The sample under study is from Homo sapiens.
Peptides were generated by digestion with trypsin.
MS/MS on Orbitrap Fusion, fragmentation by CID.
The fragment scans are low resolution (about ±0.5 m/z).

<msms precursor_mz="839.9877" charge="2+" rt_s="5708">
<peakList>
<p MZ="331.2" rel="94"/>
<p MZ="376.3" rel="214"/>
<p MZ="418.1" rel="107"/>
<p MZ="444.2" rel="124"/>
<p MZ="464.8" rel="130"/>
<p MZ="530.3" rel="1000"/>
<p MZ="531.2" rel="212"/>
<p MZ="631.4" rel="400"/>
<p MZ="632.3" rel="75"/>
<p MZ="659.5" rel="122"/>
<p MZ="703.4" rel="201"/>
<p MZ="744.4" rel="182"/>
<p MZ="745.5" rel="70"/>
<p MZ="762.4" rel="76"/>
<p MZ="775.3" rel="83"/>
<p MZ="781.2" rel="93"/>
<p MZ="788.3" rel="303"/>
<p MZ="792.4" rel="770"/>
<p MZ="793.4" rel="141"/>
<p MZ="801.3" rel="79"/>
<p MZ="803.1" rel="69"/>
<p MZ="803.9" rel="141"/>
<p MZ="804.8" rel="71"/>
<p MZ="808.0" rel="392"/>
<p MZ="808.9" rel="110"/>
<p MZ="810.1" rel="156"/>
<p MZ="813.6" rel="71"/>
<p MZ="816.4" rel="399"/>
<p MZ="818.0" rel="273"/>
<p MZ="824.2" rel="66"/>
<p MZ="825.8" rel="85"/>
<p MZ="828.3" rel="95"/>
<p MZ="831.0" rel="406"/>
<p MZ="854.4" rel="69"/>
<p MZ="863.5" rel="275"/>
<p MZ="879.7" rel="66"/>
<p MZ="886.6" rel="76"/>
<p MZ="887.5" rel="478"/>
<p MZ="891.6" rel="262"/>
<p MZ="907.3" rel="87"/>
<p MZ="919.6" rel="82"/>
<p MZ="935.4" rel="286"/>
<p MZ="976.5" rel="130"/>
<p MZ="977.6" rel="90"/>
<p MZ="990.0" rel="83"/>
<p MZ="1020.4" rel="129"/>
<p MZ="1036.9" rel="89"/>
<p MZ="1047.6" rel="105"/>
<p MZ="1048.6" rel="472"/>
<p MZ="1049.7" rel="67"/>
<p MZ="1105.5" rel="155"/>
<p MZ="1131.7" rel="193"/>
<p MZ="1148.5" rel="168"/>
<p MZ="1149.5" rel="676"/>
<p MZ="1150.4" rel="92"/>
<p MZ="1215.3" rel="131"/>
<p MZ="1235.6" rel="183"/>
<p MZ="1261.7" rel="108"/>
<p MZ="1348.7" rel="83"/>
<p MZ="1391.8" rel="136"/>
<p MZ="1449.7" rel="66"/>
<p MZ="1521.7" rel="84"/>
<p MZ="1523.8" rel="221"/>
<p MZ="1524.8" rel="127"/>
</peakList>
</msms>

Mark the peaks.
376.3: y1+ +K[TMT6plex], 530.3: y3+ +PG, 631.4: y4+ +T, 744.4: y5+ +L, 891.6: y6+ +F, 1020.4: y7+ +E, 1148.5: y8+ +Q, 1235.6: y9+ +S, 1348.7: y10+ +I, 331.2: b1+ +[TMT6plex]-T, 444.2: b2+ +I, 531.2: b3+ +S, 788.3: b5+ +QE, 935.4: b6+ +F, 1048.6: b7+ +L, 1149.5: b8+ +T, 831.0: precursor-H2O++, 632.3: y4+ M+1, 745.5: y5+ M+1, 1049.7: b7+ M+1, 1150.4: b8+ M+1

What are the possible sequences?
[TMT6plex]-TISQEFLTPGK[TMT6plex]
ID confidence: probable

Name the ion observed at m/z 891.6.
The peak at m/z 891.6 comes from y6+, that is, the last 6 residues (FLTPGK), charge 1+.

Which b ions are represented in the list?
b1, b2, b3, b5, b6, b7 and b8.